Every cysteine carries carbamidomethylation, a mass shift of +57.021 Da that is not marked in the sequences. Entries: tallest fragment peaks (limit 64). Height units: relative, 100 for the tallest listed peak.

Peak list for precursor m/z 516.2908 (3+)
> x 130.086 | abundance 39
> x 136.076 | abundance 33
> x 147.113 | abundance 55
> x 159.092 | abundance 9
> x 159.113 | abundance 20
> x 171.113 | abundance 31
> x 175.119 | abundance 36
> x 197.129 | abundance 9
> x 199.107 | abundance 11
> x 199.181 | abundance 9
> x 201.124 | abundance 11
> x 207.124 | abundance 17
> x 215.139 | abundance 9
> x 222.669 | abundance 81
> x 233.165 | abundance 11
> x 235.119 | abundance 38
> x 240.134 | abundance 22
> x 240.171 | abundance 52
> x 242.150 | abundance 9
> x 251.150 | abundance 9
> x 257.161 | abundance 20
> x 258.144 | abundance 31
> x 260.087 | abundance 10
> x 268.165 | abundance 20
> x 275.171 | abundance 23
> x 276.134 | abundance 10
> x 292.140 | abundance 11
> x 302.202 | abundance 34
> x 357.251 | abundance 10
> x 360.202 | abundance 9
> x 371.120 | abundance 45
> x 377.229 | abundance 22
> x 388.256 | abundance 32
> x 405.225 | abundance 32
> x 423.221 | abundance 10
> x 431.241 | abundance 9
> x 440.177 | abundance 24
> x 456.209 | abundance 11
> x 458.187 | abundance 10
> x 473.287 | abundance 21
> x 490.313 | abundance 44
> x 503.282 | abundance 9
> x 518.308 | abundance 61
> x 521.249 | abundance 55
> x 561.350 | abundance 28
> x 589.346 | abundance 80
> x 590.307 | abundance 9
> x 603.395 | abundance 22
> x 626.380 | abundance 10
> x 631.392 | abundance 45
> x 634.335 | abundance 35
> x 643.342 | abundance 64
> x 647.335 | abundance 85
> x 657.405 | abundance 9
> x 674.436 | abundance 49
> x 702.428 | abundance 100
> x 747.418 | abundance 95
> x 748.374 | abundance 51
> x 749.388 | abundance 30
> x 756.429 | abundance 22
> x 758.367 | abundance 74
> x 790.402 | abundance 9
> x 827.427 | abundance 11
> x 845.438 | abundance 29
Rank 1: LGPHLLAPTGSDLQK
P(correct): 99%
Mods: none | Elemental formula: C69H115N19O21 | Monoisotopic mass: 1545.8515 Da | Error: -0.6 ppm | Intensity explained: 44% | Protein: Non-haem dioxygenase N-terminal domain-containing protein (KK1_046917, A0A151QQ86) | Protein positions: 187-201
Matched peaks: 130.09 = y1-NH3 | 147.11 = y1 | 171.11 = b2 | 240.17 = a3 | 257.16 = y2-H2O | 258.14 = y2-NH3 | 260.09 = int. GSD | 268.17 = b3 | 275.17 = y2 | 292.14 = int. GPH | 377.23 = a4 | 388.26 = y3 | 405.23 = b4 | 423.22 = y8²⁺ | 458.19 = int. PTGSD | 490.31 = a5 | 503.28 = y4 | 518.31 = b5 | 603.40 = a6 | 631.39 = b6 | 647.34 = y6 | 674.44 = a7 | 702.43 = b7 | 827.43 = y8-H2O | 845.44 = y8

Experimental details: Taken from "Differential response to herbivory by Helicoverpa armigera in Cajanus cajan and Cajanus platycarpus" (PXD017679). The sample material stems from Cajanus cajan. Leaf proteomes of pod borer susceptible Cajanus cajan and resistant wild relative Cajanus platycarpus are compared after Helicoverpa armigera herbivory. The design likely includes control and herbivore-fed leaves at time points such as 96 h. Sample conditions: material: leaf. Digestion enzyme: trypsin. Spectrometer: Q Exactive HF.